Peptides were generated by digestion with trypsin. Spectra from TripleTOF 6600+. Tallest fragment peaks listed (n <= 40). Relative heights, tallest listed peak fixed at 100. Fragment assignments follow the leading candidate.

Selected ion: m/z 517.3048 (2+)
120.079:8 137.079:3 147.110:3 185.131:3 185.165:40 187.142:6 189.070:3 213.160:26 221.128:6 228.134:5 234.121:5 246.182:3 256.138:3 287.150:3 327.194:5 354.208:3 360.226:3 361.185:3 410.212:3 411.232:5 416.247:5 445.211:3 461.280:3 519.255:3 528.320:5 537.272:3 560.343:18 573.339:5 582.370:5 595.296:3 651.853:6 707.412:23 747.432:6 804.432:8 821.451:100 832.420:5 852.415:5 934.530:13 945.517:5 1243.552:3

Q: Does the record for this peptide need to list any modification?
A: No.

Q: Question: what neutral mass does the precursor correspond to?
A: (m/z − 1.00728) × 2 = 1032.595 Da.

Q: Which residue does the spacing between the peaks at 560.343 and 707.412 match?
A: Peak-to-peak difference 147.069; matches phenylalanine (F), residue mass 147.068.

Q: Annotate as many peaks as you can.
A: 120.079 -> immonium F, 147.110 -> y(1), 185.165 -> a(2), 213.160 -> b(2), 228.134 -> LN internal, 246.182 -> y(2), 354.208 -> y(7)^2, 360.226 -> y(4), 361.185 -> NFV internal, 411.232 -> y(8)^2, 461.280 -> y(5), 560.343 -> y(6), 573.339 -> b(5), 707.412 -> y(7), 804.432 -> y(8)-NH3, 821.451 -> y(8), 934.530 -> y(9)

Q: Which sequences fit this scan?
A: VLNFVTGGVK, 99%

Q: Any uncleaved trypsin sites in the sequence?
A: There are none.

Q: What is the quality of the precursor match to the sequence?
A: Calculated m/z 517.3057 implies an error of -1.7 ppm.

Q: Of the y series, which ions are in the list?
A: y1, y2, y4, y5, y6, y7, y8 and y9.

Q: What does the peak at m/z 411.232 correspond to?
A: m/z 411.232 is identified as y(8)^2, representing the last 8 residues (NFVTGGVK), charge 2+.